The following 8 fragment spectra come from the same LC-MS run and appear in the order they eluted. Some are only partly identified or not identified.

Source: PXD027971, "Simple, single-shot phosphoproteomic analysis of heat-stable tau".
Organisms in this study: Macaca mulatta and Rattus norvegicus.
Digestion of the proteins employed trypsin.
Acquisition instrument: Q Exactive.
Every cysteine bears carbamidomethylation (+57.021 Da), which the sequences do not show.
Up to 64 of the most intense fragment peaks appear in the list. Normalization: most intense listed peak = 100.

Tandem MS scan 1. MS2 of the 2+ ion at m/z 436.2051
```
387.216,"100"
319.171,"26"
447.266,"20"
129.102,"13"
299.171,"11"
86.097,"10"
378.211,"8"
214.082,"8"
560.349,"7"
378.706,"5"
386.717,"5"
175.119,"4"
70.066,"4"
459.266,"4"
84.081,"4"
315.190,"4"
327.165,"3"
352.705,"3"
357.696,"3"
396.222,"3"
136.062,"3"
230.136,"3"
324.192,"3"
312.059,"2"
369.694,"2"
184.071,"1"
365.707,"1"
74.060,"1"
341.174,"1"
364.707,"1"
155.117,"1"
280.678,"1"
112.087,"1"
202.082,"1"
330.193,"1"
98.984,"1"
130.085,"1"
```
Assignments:
175.119 → y1
319.171 → y3
447.266 → y4
560.349 → y5
280.678 → y5++
324.192 → y6++
352.705 → y7++
312.059 → b3
315.190 → y6-H2O++
214.082 → b3-H3PO4
327.165 → b4-H3PO4
387.216 → p-H3PO4++
84.081 → imm. K-NH3
86.097 → imm. L/I
112.087 → imm. R-NH3
Peptide call: S[Phospho]GSIKGSR
Probability correct: 80%
Lower-ranked matches: SGS[Phospho]IKGSR, probability 20%

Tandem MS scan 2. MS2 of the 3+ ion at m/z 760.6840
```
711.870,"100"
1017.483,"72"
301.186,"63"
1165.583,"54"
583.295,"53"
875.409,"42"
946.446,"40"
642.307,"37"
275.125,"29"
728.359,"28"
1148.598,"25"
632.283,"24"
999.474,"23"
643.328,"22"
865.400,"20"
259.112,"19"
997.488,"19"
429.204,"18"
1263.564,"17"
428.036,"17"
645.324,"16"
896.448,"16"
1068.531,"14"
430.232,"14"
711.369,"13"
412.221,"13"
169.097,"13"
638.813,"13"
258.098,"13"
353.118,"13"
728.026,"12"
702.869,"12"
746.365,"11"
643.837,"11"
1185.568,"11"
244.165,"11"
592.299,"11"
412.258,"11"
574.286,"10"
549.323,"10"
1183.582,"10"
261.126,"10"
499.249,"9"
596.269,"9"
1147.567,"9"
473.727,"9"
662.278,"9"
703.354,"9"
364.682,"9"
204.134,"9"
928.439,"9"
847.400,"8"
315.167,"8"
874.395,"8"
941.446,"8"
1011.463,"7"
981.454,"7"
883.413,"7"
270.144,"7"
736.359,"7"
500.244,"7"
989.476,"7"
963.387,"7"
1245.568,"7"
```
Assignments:
204.134 → y2
301.186 → y3
430.232 → y4
642.307 → y6
1263.564 → y12
632.283 → y12++
315.167 → b3
574.286 → b6
645.324 → b7
746.365 → b8
875.409 → b9
946.446 → b10
473.727 → b10++
1017.483 → b11
1185.568 → b13
412.221 → y4-H2O
896.448 → y9-H3PO4
997.488 → y10-H3PO4
499.249 → y10-H3PO4++
1068.531 → y11-H3PO4
1165.583 → y12-H3PO4
583.295 → y12-H3PO4++
169.097 → b2-NH3
728.359 → b8-H2O
364.682 → b8-H2O++
429.204 → b9-H2O++
928.439 → b10-H2O
999.474 → b11-H2O
500.244 → b11-H2O++
941.446 → b20-H3PO4++
728.026 → p-H3PO4+++
270.144 → internal PAT
Peptide call: KGEGTTATEAAPATGS[Phospho]KPDEPGK
Probability correct: 95%
Intensity explained: 60% | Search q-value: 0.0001 | From protein: Neuromodulin (EGK_11312, G7MKD0) | Residues: 118-140

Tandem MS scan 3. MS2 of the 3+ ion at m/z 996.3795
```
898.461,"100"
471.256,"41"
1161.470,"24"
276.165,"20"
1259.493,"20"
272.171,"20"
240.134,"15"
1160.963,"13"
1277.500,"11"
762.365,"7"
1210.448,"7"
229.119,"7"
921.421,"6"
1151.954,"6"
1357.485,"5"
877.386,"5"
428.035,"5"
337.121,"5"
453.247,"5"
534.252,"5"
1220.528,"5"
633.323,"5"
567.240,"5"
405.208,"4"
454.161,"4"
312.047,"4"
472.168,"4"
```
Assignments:
276.165 → y2
405.208 → y3
534.252 → y4
633.323 → y5
762.365 → y6
877.386 → y7
229.119 → b2
471.256 → b4
1357.485 → y11-H3PO4
453.247 → b4-H2O
Peptide call: VEKNPDADSDFDAKS[Phospho]S[Phospho]EDDEVEETR
Probability correct: 35%
Lower-ranked matches: VEKNPDADS[Phospho]DFDAKSS[Phospho]EDDEVEETR, probability 30%; VEKNPDADS[Phospho]DFDAKS[Phospho]SEDDEVEETR, probability 20%
From protein: Nuclear speckle splicing regulatory protein 1 (NSRP1, A0A5F7ZR37) | Residues: 404-428

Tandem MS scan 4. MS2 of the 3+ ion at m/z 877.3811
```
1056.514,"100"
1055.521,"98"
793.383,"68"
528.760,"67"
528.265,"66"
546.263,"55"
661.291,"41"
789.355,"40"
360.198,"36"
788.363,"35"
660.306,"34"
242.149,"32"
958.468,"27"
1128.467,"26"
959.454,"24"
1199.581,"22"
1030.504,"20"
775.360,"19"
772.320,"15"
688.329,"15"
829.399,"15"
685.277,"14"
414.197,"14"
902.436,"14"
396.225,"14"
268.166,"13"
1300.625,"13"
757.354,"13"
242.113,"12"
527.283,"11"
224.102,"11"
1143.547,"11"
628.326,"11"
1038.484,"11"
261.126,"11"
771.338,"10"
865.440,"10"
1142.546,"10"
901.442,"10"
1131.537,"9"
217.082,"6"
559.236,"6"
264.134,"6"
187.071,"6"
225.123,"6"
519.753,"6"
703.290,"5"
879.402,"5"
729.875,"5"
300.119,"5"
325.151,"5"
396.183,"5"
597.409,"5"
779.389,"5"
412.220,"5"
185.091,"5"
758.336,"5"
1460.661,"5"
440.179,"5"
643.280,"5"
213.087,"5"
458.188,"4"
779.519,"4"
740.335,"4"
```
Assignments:
360.198 → y3
546.263 → y5
660.306 → y6
788.363 → y7
901.442 → y8
958.468 → y9
1055.521 → y10
528.265 → y10++
1142.546 → y11
1199.581 → y12
1300.625 → y13
879.402 → y18++
242.149 → b2
643.280 → y6-NH3
771.338 → y7-NH3
1038.484 → y10-NH3
519.753 → y10-NH3++
225.123 → b2-NH3
412.220 → b4-H3PO4
688.329 → b6-H3PO4
775.360 → b7-H3PO4
959.454 → b9-H3PO4
185.091 → internal SP
187.071 → internal GE
217.082 → internal SE
224.102 → internal PSG-H2O
242.113 → internal PSG
268.166 → internal PGL
396.225 → internal PGLQ
458.188 → internal PSGSE
559.236 → internal PSGSET
1143.547 → y11 isotope
Peptide call: LQS[Phospho]TEFSPSGSETGSPGLQNGEGQR
Probability correct: 40%
Lower-ranked matches: LQSTEFS[Phospho]PSGSETGSPGLQNGEGQR, probability 40%; LQST[Phospho]EFSPSGSETGSPGLQNGEGQR, probability 20%
From protein: Dematin (DMTN, I0FPW9) | Residues: 301-325

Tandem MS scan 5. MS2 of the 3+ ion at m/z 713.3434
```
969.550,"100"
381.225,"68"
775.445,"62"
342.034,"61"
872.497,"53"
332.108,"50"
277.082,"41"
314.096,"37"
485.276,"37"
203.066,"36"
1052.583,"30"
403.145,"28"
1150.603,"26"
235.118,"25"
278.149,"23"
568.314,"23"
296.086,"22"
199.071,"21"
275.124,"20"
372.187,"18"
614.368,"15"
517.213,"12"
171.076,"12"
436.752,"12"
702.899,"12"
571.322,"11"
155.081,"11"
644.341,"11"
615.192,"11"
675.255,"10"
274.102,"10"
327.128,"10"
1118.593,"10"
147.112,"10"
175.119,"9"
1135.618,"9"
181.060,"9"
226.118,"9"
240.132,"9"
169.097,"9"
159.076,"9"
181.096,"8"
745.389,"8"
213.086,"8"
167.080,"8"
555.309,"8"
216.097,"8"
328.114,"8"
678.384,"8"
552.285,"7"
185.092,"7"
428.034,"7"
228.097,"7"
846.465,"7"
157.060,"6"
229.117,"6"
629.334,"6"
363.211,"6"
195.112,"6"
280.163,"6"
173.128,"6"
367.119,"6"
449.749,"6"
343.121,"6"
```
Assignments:
147.112 → y1
381.225 → y3
775.445 → y7
872.497 → y8
436.752 → y8++
969.550 → y9
485.276 → y9++
332.108 → b3
403.145 → b4
675.255 → b7
363.211 → y3-H2O
1052.583 → y10-H3PO4
199.071 → b2-H2O
314.096 → b3-H2O
159.076 → internal AS
167.080 → internal PS-H2O
185.092 → internal PS
195.112 → internal PP
203.066 → internal SD
216.097 → internal SQ
235.118 → internal PH
274.102 → internal SDA
372.187 → internal SQGV
Peptide call: [Acetyl]-SSDASQGVITT[Phospho]PPPPSIPHK
Probability correct: 85%
Lower-ranked matches: [Acetyl]-SSDASQGVIT[Phospho]TPPPPSIPHK, probability 10%
Intensity explained: 56%

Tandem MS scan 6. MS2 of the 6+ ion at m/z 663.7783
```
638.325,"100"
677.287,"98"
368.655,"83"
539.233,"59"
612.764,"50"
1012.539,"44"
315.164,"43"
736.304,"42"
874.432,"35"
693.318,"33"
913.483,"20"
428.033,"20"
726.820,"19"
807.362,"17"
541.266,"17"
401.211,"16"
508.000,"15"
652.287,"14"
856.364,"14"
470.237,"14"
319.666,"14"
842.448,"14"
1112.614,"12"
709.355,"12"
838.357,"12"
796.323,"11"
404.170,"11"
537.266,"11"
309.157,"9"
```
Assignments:
401.211 → y3
736.304 → y6
368.655 → y6++
404.170 → y7++
539.233 → b9++
612.764 → b10++
677.287 → b11++
726.820 → b12++
470.237 → y4-H3PO4
541.266 → y5-H3PO4
638.325 → y6-H3PO4
319.666 → y6-H3PO4++
709.355 → y7-H3PO4
Peptide call: RPSPHDEEEFEVEEAAEAQAEPKDGS[Phospho]PEAPAS[Phospho]PER
Probability correct: 90%
Intensity explained: 62% | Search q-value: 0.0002

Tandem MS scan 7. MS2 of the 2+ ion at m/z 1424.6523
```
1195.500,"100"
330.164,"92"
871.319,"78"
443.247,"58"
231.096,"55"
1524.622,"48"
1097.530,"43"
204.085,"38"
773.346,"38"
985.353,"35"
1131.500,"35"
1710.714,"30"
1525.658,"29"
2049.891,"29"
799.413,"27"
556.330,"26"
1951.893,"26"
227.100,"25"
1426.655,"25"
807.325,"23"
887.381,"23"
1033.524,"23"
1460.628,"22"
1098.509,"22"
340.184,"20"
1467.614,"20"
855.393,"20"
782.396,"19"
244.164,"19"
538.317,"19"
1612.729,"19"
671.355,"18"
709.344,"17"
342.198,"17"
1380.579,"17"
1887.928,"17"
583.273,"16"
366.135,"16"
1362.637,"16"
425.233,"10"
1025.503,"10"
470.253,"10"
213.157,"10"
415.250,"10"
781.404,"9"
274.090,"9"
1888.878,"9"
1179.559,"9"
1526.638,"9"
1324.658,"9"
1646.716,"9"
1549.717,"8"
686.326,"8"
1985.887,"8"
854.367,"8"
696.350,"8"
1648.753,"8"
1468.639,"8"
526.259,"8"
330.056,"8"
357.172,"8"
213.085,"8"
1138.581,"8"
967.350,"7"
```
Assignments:
244.164 → y2
871.319 → y7
985.353 → y8
1195.500 → y10
1380.579 → y12
1467.614 → y13
1524.622 → y14
1710.714 → y15
2049.891 → y18
231.096 → b2
330.164 → b3
443.247 → b4
556.330 → b5
671.355 → b6
799.413 → b7
1025.503 → b9
1138.581 → b10
1324.658 → b11
773.346 → y7-H3PO4
807.325 → y7-CH4SO
887.381 → y8-H3PO4
967.350 → y8-H2O
1097.530 → y10-H3PO4
1131.500 → y10-CH4SO
1426.655 → y14-H3PO4
1460.628 → y14-CH4SO
1612.729 → y15-H3PO4
1646.716 → y15-CH4SO
1951.893 → y18-H3PO4
1985.887 → y18-CH4SO
213.085 → b2-H2O
425.233 → b4-H2O
538.317 → b5-H2O
781.404 → b7-H2O
782.396 → b7-NH3
415.250 → a4
213.157 → internal VL
227.100 → internal PE
340.184 → internal PEI
342.198 → internal EVL
357.172 → internal LDQ
526.259 → internal PEIW
Peptide call: TEVLLDQPEIWGSGQPINPSM[Oxidation]ES[Phospho]PK
Probability correct: 85%
Lower-ranked matches: another sequence or form, probability 15%
Intensity explained: 78% | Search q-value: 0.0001

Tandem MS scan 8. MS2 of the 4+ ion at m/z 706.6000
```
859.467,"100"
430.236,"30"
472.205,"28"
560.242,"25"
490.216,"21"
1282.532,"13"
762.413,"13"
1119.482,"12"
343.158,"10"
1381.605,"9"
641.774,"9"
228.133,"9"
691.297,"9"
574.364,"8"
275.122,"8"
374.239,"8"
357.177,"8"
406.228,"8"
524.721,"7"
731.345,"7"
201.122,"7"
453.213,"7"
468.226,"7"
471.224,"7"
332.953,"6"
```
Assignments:
374.239 → y4
574.364 → y6
762.413 → y8
859.467 → y9
430.236 → y9++
275.122 → b2
731.345 → b6
524.721 → b9++
1119.482 → b10
560.242 → b10++
1282.532 → b11
641.774 → b11++
1381.605 → b12
691.297 → b12++
357.177 → b6-H2O++
201.122 → internal SL
228.133 → internal VQ
343.158 → internal LDN
Peptide call: HHTIQNSDDAYVQLDNLPGMSLVAGK
Probability correct: 90%
Intensity explained: 78% | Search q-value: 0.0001